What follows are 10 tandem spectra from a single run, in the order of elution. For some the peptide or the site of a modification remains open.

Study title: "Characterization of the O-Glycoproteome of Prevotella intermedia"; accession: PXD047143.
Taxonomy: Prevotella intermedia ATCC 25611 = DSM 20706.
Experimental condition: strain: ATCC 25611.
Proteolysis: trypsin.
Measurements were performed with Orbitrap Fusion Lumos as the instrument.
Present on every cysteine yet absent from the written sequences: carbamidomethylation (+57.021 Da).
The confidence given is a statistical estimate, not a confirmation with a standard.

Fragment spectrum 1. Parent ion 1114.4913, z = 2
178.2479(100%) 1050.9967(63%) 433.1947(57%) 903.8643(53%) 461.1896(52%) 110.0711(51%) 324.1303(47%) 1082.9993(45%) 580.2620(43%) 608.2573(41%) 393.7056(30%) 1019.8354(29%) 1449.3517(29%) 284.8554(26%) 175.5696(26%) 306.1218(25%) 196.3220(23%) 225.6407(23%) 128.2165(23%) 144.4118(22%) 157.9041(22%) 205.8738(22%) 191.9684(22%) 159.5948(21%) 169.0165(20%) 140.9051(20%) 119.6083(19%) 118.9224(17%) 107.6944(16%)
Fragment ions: {"324.1303": "b3", "461.1896": "b4", "608.2573": "b5", "306.1218": "b3-H2O", "433.1947": "a4", "580.2620": "a5", "110.0711": "imm(H)"}
Candidate sequences:
- GEHHFSQSM(+15.99)NNHYM(+15.99)HVIK	60%
- something else	40%

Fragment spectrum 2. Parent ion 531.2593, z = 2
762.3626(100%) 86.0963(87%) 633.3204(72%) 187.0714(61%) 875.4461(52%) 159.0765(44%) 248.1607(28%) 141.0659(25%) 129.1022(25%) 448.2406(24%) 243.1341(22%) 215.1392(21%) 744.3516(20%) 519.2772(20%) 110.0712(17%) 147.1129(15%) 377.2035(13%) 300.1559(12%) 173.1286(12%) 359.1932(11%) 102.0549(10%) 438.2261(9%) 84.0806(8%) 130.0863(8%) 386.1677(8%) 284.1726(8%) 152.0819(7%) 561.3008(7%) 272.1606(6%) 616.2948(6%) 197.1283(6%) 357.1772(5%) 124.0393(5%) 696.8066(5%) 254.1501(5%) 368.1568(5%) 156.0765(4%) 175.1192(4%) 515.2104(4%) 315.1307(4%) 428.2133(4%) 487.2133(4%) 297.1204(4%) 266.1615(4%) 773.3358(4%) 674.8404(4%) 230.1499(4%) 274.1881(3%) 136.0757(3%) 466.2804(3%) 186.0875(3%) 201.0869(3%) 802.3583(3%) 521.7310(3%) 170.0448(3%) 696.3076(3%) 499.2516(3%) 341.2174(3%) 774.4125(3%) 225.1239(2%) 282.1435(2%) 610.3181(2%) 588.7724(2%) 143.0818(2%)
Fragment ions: {"147.1129": "y1", "248.1607": "y2", "377.2035": "y3", "448.2406": "y4", "519.2772": "y5", "633.3204": "y6", "762.3626": "y7", "875.4461": "y8", "438.2261": "y8²⁺", "187.0714": "b2", "300.1559": "b3", "129.1022": "y1-H2O", "130.0863": "y1-NH3", "230.1499": "y2-H2O", "359.1932": "y3-H2O", "616.2948": "y6-NH3", "744.3516": "y7-H2O", "282.1435": "b3-H2O", "159.0765": "a2", "272.1606": "a3", "143.0818": "AA internal", "186.0875": "NA internal", "201.0869": "AE internal", "215.1392": "EI-CO internal", "225.1239": "EI-H2O internal", "243.1341": "EI internal", "297.1204": "ENA-H2O internal", "315.1307": "ENA internal", "357.1772": "IEN internal", "386.1677": "ENAA internal", "428.2133": "IENA internal", "84.0806": "imm(K-NH3)", "86.0963": "imm(L/I)", "102.0549": "imm(E)"}
Candidate sequences:
- GEIENAAETK	99%

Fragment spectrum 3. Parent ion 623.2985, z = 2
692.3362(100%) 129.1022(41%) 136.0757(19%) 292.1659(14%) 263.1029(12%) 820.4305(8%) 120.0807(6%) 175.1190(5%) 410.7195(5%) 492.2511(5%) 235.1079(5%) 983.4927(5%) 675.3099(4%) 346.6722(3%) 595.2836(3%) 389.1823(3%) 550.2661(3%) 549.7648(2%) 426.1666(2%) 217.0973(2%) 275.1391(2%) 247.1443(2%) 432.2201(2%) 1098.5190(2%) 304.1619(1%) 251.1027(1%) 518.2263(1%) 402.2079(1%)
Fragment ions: {"175.1190": "y1", "304.1619": "y2", "432.2201": "y3", "595.2836": "y4", "692.3362": "y5", "346.6722": "y5²⁺", "820.4305": "y6", "410.7195": "y6²⁺", "983.4927": "y7", "492.2511": "y7²⁺", "1098.5190": "y8", "549.7648": "y8²⁺", "263.1029": "b2", "426.1666": "b3", "675.3099": "y5-NH3", "402.2079": "y6-NH3²⁺", "235.1079": "a2", "292.1659": "YK internal", "389.1823": "PYQ internal", "518.2263": "PYQE internal", "120.0807": "imm(F)", "136.0757": "imm(Y)", "550.2661": "y8²⁺ M+1"}
Candidate sequences:
- FDYKPYQER	99%

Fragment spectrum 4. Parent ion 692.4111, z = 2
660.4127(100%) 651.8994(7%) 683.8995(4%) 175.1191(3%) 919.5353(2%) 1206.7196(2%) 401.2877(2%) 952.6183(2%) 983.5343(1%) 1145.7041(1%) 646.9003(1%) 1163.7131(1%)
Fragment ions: {"175.1191": "y1", "401.2877": "y3", "952.6183": "y8", "983.5343": "b8", "1163.7131": "y10-CH4SO", "919.5353": "b8-CH4SO", "1145.7041": "b10-CH4SO", "660.4127": "prec-CH4SO²⁺", "683.8995": "prec-NH3²⁺"}
Candidate sequences:
- RM(+15.99)QPVLLEIIR	90%

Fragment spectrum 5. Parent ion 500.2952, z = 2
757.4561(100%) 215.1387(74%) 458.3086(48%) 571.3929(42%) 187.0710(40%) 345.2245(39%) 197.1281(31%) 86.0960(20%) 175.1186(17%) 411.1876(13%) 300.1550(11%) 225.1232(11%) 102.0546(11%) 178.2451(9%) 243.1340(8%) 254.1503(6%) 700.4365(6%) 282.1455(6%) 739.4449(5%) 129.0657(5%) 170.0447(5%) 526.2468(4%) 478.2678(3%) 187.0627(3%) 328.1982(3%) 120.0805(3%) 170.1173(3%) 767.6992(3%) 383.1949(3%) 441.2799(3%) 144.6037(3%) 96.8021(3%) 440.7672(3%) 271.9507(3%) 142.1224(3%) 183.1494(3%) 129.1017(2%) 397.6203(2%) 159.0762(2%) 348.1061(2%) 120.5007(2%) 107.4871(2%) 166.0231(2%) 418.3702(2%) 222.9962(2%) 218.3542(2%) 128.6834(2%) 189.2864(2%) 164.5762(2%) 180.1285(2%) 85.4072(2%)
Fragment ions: {"175.1186": "y1", "345.2245": "y3", "458.3086": "y4", "571.3929": "y5", "700.4365": "y6", "757.4561": "y7", "243.1340": "b2", "300.1550": "b3", "328.1982": "y3-NH3", "441.2799": "y4-NH3", "739.4449": "y7-H2O", "225.1232": "b2-H2O", "282.1455": "b3-H2O", "411.1876": "b4-H2O", "102.0546": "a1", "215.1387": "a2", "159.0762": "GE-CO internal", "187.0710": "GE internal", "86.0960": "imm(L/I)"}
Candidate sequences:
- EIGEILGIR	99%

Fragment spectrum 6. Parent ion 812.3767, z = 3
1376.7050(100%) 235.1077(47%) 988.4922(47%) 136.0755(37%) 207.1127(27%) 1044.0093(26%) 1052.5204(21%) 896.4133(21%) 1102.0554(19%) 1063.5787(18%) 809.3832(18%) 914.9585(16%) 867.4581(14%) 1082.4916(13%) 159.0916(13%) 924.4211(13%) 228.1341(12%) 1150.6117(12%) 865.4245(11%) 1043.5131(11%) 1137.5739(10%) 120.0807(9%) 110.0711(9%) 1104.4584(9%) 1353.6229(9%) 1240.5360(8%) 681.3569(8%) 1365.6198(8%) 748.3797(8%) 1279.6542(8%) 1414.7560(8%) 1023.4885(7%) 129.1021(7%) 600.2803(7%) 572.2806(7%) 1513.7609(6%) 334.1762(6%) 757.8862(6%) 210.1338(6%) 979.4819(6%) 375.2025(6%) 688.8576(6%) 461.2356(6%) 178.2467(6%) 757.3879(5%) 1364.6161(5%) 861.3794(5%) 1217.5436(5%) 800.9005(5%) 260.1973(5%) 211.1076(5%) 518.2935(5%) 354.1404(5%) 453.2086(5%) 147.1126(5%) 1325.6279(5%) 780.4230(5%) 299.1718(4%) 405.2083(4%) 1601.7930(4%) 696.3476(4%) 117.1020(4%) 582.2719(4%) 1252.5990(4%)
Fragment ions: {"147.1126": "y1", "461.2356": "y5", "896.4133": "y9", "1082.4916": "y10", "1252.5990": "y12", "809.3832": "b7", "924.4211": "b8", "1023.4885": "b9", "1240.5360": "b11", "1353.6229": "b12", "129.1021": "y1-H2O", "1325.6279": "a12", "120.0807": "imm(F)", "136.0755": "imm(Y)", "159.0916": "imm(W)"}
Candidate sequences:
- TGYRPSFDVCGLWSGYQGEGAK	90%
Probable second peptide in the scan: YAVQFVESHPESPVSVYLTER [z=3] - b2 235.1077, b3 334.1762, y3 405.2083, y4 518.2935, y5 681.3569, y6 780.4230, y7 867.4581, y9 1063.5787, y10 1150.6117, y11 1279.6542, y12 1376.7050, y13 1513.7609

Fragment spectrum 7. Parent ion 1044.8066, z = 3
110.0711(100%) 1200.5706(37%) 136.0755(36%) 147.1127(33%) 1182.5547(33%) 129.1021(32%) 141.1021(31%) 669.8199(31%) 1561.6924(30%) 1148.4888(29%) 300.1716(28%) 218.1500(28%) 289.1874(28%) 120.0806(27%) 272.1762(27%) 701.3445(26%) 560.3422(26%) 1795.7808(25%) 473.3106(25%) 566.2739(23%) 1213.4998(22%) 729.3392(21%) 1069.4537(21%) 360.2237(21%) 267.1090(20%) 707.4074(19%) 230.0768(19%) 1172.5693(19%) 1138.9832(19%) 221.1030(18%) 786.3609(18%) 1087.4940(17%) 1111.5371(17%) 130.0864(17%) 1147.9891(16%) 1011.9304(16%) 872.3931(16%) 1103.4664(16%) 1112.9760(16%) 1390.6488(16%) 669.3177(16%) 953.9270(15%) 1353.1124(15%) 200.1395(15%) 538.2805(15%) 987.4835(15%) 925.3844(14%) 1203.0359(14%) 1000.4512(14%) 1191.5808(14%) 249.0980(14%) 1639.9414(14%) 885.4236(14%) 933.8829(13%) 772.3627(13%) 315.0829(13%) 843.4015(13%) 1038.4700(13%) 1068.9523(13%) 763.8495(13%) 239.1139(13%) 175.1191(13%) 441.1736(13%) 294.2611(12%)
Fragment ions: {"147.1127": "y1", "218.1500": "y2", "289.1874": "y3", "360.2237": "y4", "473.3106": "y5", "560.3422": "y6", "707.4074": "y7", "1111.5371": "y11", "1561.6924": "y15", "1795.7808": "y17", "300.1716": "b2", "566.2739": "b4", "729.3392": "b5", "786.3609": "b6", "885.4236": "b7", "1000.4512": "b8", "1087.4940": "b9", "1200.5706": "b10", "669.3177": "b11²⁺", "872.3931": "b15²⁺", "953.9270": "b16²⁺", "1068.9523": "b18²⁺", "1147.9891": "b20²⁺", "1213.4998": "b21²⁺", "129.1021": "y1-H2O", "130.0864": "y1-NH3", "200.1395": "y2-H2O", "1182.5547": "b10-H2O", "1390.6488": "b12-H2O", "1103.4664": "b19-H2O²⁺", "1138.9832": "b20-H2O²⁺", "272.1762": "a2", "538.2805": "a4", "701.3445": "a5", "1172.5693": "a10", "239.1139": "EH-CO internal", "249.0980": "EH-H2O internal", "267.1090": "EH internal", "110.0711": "imm(H)", "120.0806": "imm(F)", "136.0755": "imm(Y)", "1069.4537": "b18²⁺ M+1", "1148.4888": "b20²⁺ M+1"}
Candidate sequences:
- LWEHYGVDSLHAYGDYDDSAMFSLAAAK	99%

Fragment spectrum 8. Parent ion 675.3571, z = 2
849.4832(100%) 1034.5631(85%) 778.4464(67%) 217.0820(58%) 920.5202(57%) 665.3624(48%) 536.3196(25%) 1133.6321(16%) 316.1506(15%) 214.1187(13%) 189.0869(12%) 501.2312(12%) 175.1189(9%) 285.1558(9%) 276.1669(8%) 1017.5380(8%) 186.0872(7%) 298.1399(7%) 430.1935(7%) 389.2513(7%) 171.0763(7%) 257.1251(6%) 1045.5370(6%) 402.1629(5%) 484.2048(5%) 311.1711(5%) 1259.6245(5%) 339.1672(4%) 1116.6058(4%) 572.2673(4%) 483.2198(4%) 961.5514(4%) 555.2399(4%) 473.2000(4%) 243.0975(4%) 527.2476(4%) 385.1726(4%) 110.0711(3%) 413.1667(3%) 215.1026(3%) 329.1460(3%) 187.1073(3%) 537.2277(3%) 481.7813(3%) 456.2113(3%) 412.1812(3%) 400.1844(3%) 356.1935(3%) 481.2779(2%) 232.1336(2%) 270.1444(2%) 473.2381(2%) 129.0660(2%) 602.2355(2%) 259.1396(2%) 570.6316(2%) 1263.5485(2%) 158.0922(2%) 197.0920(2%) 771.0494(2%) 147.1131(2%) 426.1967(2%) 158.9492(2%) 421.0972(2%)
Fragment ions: {"175.1189": "y1", "276.1669": "y2", "389.2513": "y3", "536.3196": "y4", "665.3624": "y5", "778.4464": "y6", "849.4832": "y7", "920.5202": "y8", "1034.5631": "y9", "1133.6321": "y10", "217.0820": "b2", "316.1506": "b3", "430.1935": "b4", "501.2312": "b5", "572.2673": "b6", "158.0922": "y1-NH3", "259.1396": "y2-NH3", "1017.5380": "y9-NH3", "1116.6058": "y10-NH3", "298.1399": "b3-H2O", "412.1812": "b4-H2O", "413.1667": "b4-NH3", "483.2198": "b5-H2O", "484.2048": "b5-NH3", "555.2399": "b6-NH3", "189.0869": "a2", "473.2381": "a5", "186.0872": "NA internal", "187.1073": "DV-CO internal", "214.1187": "VN internal", "215.1026": "DV internal", "257.1251": "NAA internal", "285.1558": "VNA internal", "329.1460": "DVN internal", "356.1935": "VNAA internal", "400.1844": "DVNA internal"}
Candidate sequences:
- TDVNAAIEFLTR	99%

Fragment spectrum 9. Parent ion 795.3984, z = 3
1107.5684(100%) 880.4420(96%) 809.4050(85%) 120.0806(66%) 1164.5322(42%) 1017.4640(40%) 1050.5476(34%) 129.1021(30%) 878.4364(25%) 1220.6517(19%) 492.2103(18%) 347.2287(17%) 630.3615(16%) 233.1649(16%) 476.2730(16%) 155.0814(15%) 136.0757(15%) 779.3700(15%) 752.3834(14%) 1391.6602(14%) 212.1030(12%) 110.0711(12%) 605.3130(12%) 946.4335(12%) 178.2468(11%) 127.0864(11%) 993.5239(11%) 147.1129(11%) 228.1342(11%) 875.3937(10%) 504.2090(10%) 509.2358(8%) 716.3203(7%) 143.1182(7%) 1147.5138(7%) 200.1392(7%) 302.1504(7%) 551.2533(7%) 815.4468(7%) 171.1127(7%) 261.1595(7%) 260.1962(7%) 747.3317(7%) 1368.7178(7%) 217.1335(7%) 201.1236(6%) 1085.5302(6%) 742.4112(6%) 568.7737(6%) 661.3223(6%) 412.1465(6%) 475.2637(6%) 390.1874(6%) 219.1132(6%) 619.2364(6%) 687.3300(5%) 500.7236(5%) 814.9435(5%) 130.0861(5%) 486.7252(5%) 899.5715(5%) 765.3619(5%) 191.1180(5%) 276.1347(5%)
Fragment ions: {"147.1129": "y1", "260.1962": "y2", "347.2287": "y3", "476.2730": "y4", "605.3130": "y5", "752.3834": "y6", "809.4050": "y7", "880.4420": "y8", "993.5239": "y9", "1050.5476": "y10", "1107.5684": "y11", "1220.6517": "y12", "155.0814": "b2", "302.1504": "b3", "504.2090": "b5", "619.2364": "b6", "747.3317": "b7", "875.3937": "b8", "946.4335": "b9", "1017.4640": "b10", "509.2358": "b10²⁺", "1164.5322": "b11", "1391.6602": "b14", "129.1021": "y1-H2O", "130.0861": "y1-NH3", "500.7236": "b10-NH3²⁺", "1147.5138": "b11-NH3", "687.3300": "b14-H2O²⁺", "127.0864": "a2", "143.1182": "LG-CO internal", "171.1127": "LG internal", "191.1180": "AF-CO internal", "201.1236": "SI internal", "219.1132": "AF internal", "228.1342": "LGG internal", "233.1649": "FL-CO internal", "261.1595": "FL internal", "276.1347": "AGF internal", "120.0806": "imm(F)"}
Candidate sequences:
- GPFSDDKQAAFLGGIAGFEESIK	99%

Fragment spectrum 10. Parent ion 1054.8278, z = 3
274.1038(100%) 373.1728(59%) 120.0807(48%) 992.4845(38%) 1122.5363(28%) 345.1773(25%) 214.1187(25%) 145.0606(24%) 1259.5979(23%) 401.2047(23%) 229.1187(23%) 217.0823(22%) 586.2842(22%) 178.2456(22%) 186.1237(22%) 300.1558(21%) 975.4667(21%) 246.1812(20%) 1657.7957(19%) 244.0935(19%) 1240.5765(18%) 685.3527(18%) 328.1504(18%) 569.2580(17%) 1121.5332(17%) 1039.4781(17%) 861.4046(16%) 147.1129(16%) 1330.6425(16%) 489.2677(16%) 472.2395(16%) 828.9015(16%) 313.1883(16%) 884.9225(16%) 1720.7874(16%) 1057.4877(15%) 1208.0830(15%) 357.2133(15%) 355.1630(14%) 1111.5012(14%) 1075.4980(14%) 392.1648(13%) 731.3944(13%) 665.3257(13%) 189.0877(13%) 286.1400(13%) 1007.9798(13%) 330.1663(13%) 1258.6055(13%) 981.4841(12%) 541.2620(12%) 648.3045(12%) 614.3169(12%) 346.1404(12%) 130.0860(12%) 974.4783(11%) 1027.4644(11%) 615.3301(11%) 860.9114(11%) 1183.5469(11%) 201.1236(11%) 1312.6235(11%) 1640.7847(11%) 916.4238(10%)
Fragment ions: {"147.1129": "y1", "246.1812": "y2", "489.2677": "y4", "731.3944": "y6", "974.4783": "y8", "1258.6055": "y10", "665.3257": "y11²⁺", "1720.7874": "y14", "860.9114": "y14²⁺", "1039.4781": "y17²⁺", "145.0606": "b2", "274.1038": "b3", "373.1728": "b4", "472.2395": "b5", "586.2842": "b6", "685.3527": "b7", "130.0860": "y1-NH3", "357.2133": "y3-H2O", "1312.6235": "y11-NH3", "828.9015": "y14-CH4SO²⁺", "916.4238": "y15-H2O²⁺", "1122.5363": "y19-H2O²⁺", "355.1630": "b4-H2O", "569.2580": "b6-NH3", "345.1773": "a4", "186.1237": "VN-CO internal", "189.0877": "TD-CO internal", "201.1236": "VT internal", "214.1187": "VN internal", "217.0823": "TD internal", "229.1187": "EV internal", "244.0935": "EN internal", "286.1400": "GEV internal", "300.1558": "DLA internal", "313.1883": "VVN internal", "330.1663": "TDL internal", "392.1648": "PFM(+15.99) internal", "401.2047": "TDLA internal", "120.0807": "imm(F)"}
Candidate sequences:
- SGEVVNVTDLAIDEPFM(+15.99)AHFENEINEVK	90%